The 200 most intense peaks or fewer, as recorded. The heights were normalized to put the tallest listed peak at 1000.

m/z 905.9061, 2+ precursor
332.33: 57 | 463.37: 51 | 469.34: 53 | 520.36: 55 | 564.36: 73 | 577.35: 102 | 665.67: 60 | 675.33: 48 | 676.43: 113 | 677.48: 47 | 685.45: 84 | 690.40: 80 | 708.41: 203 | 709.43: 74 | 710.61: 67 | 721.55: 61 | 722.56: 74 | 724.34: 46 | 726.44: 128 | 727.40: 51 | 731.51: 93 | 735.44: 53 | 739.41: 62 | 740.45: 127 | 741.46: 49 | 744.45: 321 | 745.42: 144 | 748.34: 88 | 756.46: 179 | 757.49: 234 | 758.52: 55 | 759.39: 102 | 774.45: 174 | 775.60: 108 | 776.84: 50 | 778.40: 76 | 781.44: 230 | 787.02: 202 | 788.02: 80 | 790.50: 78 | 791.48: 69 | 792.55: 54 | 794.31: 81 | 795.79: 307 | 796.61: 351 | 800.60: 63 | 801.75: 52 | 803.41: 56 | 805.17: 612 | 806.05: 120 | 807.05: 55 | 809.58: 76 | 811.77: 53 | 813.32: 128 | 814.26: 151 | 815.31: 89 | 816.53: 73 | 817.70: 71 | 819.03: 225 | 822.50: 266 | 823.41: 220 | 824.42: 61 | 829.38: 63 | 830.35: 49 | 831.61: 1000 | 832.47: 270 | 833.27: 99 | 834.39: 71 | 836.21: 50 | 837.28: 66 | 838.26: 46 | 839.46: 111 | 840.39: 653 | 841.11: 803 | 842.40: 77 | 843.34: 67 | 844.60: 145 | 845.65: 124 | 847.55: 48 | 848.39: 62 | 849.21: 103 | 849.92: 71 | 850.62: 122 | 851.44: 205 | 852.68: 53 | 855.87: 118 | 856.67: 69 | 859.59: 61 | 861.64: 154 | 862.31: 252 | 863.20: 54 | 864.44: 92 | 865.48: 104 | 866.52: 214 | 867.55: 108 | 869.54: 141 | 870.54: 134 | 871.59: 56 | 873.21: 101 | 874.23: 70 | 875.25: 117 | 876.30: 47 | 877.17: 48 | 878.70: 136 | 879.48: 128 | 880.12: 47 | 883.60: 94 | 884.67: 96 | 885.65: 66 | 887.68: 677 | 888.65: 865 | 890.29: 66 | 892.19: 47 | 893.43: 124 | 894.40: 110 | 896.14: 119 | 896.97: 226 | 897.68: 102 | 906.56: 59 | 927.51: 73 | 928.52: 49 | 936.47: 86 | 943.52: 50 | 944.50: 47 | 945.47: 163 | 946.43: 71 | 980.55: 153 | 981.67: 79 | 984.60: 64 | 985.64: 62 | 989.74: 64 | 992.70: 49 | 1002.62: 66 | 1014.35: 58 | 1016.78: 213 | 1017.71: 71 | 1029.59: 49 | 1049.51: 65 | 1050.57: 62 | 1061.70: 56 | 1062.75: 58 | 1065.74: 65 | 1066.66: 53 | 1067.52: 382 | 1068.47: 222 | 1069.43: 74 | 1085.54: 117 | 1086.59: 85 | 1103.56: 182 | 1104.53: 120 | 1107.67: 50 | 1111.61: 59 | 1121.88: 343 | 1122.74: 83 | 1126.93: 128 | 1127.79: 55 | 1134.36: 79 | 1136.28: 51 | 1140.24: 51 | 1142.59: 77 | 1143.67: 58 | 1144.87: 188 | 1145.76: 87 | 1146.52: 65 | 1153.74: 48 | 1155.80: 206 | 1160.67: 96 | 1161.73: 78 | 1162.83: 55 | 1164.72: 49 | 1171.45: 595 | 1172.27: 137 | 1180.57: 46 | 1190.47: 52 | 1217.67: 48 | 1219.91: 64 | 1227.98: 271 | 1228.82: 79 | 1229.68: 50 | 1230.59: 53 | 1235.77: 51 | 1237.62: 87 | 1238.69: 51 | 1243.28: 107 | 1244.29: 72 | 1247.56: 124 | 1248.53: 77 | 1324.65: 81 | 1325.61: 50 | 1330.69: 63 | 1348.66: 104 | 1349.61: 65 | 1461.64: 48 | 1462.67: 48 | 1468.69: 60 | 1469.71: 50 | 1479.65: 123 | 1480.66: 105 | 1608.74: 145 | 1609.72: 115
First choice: N(deam)GGLGSSGLSNGTGSTMEAL, very likely, 95%
Chemical formula: C71H119N21O32S | Calculated monoisotopic mass: 1809.8051 Da | Error: -4.1 ppm | Intensity explained: 27% | Bond coverage: 14 of 19 | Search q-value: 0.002 | Protein's organism: Homo sapiens | Observed mass: 1809.798 Da
Peak assignments:
m/z 332.33: y3
m/z 463.37: y4
m/z 469.34: b6-H2O
m/z 564.36: y5
m/z 690.40: y7-H2O
m/z 708.41: y7
m/z 709.43: y7 M+1
m/z 726.44: b9-H2O
m/z 744.45: b9
m/z 745.42: b9 M+1
m/z 809.58: y8
m/z 831.61: b10
m/z 832.47: b10 M+1
m/z 866.52: y9
m/z 867.55: y9 M+1
m/z 896.97: precursor-H2O^2
m/z 927.51: b11-H2O
m/z 945.47: b11
m/z 946.43: b11 M+1
m/z 980.55: y10
m/z 981.67: y10 M+1
m/z 984.60: b12-H2O
m/z 1002.62: b12
m/z 1049.51: y11-H2O
m/z 1067.52: y11
m/z 1068.47: y11 M+1
m/z 1085.54: b13-H2O
m/z 1103.56: b13
m/z 1104.53: b13 M+1
m/z 1142.59: b14-H2O
m/z 1160.67: b14
m/z 1161.73: b14 M+1
m/z 1180.57: y12
m/z 1230.59: b15-NH3
m/z 1237.62: y13
m/z 1238.69: y13 M+1
m/z 1247.56: b15
m/z 1248.53: b15 M+1
m/z 1324.65: y14
m/z 1325.61: y14 M+1
m/z 1330.69: b16-H2O
m/z 1348.66: b16
m/z 1349.61: b16 M+1
m/z 1461.64: b17-H2O
m/z 1462.67: b17-NH3
m/z 1468.69: y16
m/z 1469.71: y16 M+1
m/z 1479.65: b17
m/z 1480.66: b17 M+1
m/z 1608.74: b18
m/z 1609.72: b18 M+1

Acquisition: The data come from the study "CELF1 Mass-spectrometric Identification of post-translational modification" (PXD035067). Species sampled: Homo sapiens. The sample: strain: MCF-10A; material: cells, GFP-CELF1 immunoprecipitate gel band; genotype: overexpression of GFP-tagged wild-type CELF1; extract: chymotrypsin digest. Proteins were subjected to digestion with chymotrypsin. The instrument was Orbitrap Fusion Lumos, and the fragmentation method was CID. Low-resolution MS/MS; allow 0.5 m/z on fragment masses.